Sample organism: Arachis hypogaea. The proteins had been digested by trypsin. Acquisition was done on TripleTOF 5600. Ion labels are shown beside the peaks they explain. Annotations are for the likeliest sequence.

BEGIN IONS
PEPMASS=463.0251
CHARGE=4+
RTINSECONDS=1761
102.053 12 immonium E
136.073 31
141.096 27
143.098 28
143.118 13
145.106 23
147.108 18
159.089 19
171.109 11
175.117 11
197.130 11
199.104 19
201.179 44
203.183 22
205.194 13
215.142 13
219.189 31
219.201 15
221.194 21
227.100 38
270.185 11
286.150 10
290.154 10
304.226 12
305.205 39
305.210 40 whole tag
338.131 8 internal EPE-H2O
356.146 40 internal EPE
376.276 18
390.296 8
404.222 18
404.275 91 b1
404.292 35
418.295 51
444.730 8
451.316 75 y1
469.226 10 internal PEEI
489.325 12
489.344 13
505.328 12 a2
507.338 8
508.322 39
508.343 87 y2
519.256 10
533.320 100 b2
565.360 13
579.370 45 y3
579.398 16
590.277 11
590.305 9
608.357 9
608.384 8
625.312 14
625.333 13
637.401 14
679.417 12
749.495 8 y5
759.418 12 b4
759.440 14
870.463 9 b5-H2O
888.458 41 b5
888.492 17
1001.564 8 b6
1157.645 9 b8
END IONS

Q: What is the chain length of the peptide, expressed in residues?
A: A total of 12 residues.

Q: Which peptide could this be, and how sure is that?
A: [+304.2054]-VEPEEIVGIAGK[+304.2054] (prob. 0.99)

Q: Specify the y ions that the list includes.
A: y1, y2, y3 and y5.

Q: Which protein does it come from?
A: NADH dehydrogenase [ubiquinone] iron-sulfur protein 1, mitochondrial (Ahy_B03g062966, A0A444ZVU5), residues 287 to 298.

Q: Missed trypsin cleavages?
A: None.

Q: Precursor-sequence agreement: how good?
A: With a calculated m/z of 463.0277, the error comes to -5.7 ppm.